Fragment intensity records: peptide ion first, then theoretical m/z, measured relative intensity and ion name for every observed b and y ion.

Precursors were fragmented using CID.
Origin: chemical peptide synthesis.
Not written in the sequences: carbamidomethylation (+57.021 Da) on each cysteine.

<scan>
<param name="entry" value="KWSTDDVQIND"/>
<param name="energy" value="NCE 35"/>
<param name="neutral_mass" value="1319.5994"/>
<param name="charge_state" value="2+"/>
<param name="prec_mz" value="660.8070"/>
<mz>248.088 315.182 361.172 402.214 416.695 480.725 489.230 503.261 537.267 588.299 594.288 618.288 703.326 733.315 818.353 832.384 919.400 960.442 1006.432 1073.526</mz>
<intensity>27 4 17 3 1 7 25 3 28 6 83 20 10 9 2 56 5 83 5 100</intensity>
<ion>"y2" "b2" "y3" "b3" "b7++" "b8++" "y4" "b4" "b9++" "y5" "b10++" "b5" "y6" "b6" "y7" "b7" "y8" "b8" "y9" "b9"</ion>
</scan>

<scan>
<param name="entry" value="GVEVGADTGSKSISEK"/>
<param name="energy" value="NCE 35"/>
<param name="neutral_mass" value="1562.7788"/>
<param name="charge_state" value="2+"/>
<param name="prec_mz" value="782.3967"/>
<mz>276.155 286.140 363.187 385.208 442.230 468.753 476.271 513.267 526.267 561.786 563.304 590.296 628.294 639.830 691.398 704.352 709.344 729.341 753.886 835.452 873.395 936.500 1001.490 1051.527 1088.522 1122.564 1179.585 1201.606 1278.654 1288.638 1407.696 1417.681</mz>
<intensity>2 14 17 5 3 8 5 6 3 7 22 43 10 100 8 58 2 7 3 32 4 77 5 51 6 27 91 20 15 6 3 11</intensity>
<ion>"y2" "b3" "y3" "b4" "b5" "y9++" "y4" "b6" "y10++" "y11++" "y5" "y12++" "b7" "y13++" "y6" "y14++" "b15++" "b8" "y15++" "y8" "b10" "y9" "b11" "y10" "b12" "y11" "y12" "b13" "y13" "b14" "y14" "b15"</ion>
</scan>

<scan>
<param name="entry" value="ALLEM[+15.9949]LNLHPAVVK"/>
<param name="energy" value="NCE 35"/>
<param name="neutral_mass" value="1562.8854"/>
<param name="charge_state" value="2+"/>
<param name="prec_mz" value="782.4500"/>
<mz>246.181 298.213 345.250 416.287 427.255 495.808 513.340 569.326 574.291 574.810 610.329 633.847 650.398 659.863 687.375 690.389 746.931 763.482 801.417 877.525 914.502 990.609 1051.560 1137.645 1148.613 1219.650 1266.688 1318.719 1379.771 1417.787</mz>
<intensity>4 3 6 4 1 3 100 13 7 3 1 19 45 13 13 30 16 23 6 36 20 25 83 17 3 10 12 25 3 20</intensity>
<ion>"y2" "b3" "y3" "y4" "b4" "y9++" "y5" "y10++" "b5" "b10++" "b11++" "y11++" "y6" "b12++" "b6" "y12++" "y13++" "y7" "b7" "y8" "b8" "y9" "b9" "y10" "b10" "b11" "y11" "b12" "y12" "b13"</ion>
</scan>

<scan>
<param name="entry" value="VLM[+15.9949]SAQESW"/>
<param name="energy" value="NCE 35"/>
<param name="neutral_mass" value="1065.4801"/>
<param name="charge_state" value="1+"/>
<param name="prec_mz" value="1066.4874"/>
<mz>360.195 421.172 447.227 518.264 549.230 620.267 646.323 707.299 775.365 854.335 862.398 967.419</mz>
<intensity>3 1 3 18 16 5 36 11 92 20 100 3</intensity>
<ion>"b3" "y3" "b4" "b5" "y4" "y5" "b6" "y6" "b7" "y7" "b8" "y8"</ion>
</scan>

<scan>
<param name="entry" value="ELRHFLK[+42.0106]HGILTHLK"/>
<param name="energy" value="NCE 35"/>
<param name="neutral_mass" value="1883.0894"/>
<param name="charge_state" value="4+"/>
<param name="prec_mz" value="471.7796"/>
<mz>147.113 199.132 242.162 260.197 261.169 268.651 306.197 342.185 362.739 363.557 368.542 387.549 391.250 397.256 398.727 399.235 425.244 450.275 459.780 462.938 496.621 498.303 536.294 542.307 544.832 547.995 552.309 580.002 580.820 585.690 601.374 611.388 637.362 674.909 693.904 724.472 744.428 781.493 796.446 812.957</mz>
<intensity>2 1 2 7 2 2 5 2 9 2 6 9 17 2 2 2 12 19 3 100 1 12 26 13 6 5 8 15 22 12 8 40 9 12 2 3 3 4 2 6</intensity>
<ion>"y1" "y3++" "y6+++" "y2" "y7+++" "b4++" "y5++" "b5++" "y6++" "y9+++" "b8+++" "b9+++" "y7++" "y3" "b6++" "b3" "b10+++" "y11+++" "y8++" "b11+++" "b12+++" "y4" "b4" "b13+++" "y9++" "y13+++" "b8++" "b14+++" "b9++" "y14+++" "y10++" "y5" "b10++" "y11++" "b11++" "y6" "b12++" "y7" "b6" "b13++"</ion>
</scan>

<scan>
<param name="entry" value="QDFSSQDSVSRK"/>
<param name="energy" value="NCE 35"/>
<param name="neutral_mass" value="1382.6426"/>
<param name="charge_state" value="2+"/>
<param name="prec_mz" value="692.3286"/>
<mz>244.093 303.214 390.246 391.161 453.736 478.193 489.314 497.252 565.225 570.786 576.346 619.276 628.299 808.311 819.432 906.464 993.496 994.411 1140.564 1237.544 1255.591</mz>
<intensity>3 2 5 5 3 2 3 4 4 100 32 19 12 9 7 10 9 5 9 3 3</intensity>
<ion>"b2" "y2" "y3" "b3" "y8++" "b4" "y4" "y9++" "b5" "y10++" "y5" "b11++" "y11++" "b7" "y7" "y8" "y9" "b9" "y10" "b11" "y11"</ion>
</scan>

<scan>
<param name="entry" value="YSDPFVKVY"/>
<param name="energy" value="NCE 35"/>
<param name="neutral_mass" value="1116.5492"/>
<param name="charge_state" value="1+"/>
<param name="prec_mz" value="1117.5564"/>
<mz>409.245 508.313 610.251 709.319 752.434 837.414 867.461 936.483 954.493</mz>
<intensity>9 4 4 50 53 10 3 100 1</intensity>
<ion>"y3" "y4" "b5" "b6" "y6" "b7" "y7" "b8" "y8"</ion>
</scan>

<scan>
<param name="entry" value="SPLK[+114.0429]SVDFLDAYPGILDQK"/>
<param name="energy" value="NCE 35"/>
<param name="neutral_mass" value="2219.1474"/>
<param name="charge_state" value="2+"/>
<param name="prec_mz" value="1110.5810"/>
<mz>390.198 503.282 540.314 608.814 616.366 627.346 673.388 726.414 770.441 841.441 915.985 933.504 961.997 973.499 988.510 1004.541 1018.539 1037.528 1101.594 1119.568 1216.621 1232.652 1287.658 1379.721 1450.721 1494.747 1547.774 1593.816 1604.796 1680.848 1717.880 1830.964 1922.986 1945.991</mz>
<intensity>5 10 12 2 2 4 6 8 100 15 3 28 11 3 13 29 9 2 14 11 18 12 18 18 72 16 2 7 1 17 11 5 1 11</intensity>
<ion>"y3" "y4" "b4" "b10++" "y5" "b5" "y6" "b6" "y7" "b7" "b16++" "y8" "y16++" "b17++" "b8" "y9" "y17++" "b18++" "b9" "y10" "b10" "y11" "b11" "y12" "b12" "y13" "b13" "y14" "b14" "y15" "b15" "b16" "y16" "b17"</ion>
</scan>

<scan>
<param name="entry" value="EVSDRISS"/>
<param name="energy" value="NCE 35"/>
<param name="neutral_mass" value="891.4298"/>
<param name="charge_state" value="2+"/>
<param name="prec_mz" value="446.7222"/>
<mz>193.082 229.118 306.166 332.667 382.201 394.201 431.177 462.267 577.294 664.326 700.362 787.394</mz>
<intensity>100 31 10 62 31 31 14 14 14 97 21 7</intensity>
<ion>"y2" "b2" "y3" "y6++" "y7++" "b7++" "b4" "y4" "y5" "y6" "b6" "b7"</ion>
</scan>

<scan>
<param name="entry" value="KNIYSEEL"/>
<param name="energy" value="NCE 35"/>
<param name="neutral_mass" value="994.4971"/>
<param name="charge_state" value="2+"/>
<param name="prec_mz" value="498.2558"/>
<mz>243.145 261.145 356.229 368.187 390.187 432.709 477.219 519.293 606.325 640.282 735.367 753.367 864.410</mz>
<intensity>24 13 25 3 7 30 34 47 13 24 42 4 100</intensity>
<ion>"b2" "y2" "b3" "b6++" "y3" "b7++" "y4" "b4" "b5" "y5" "b6" "y6" "b7"</ion>
</scan>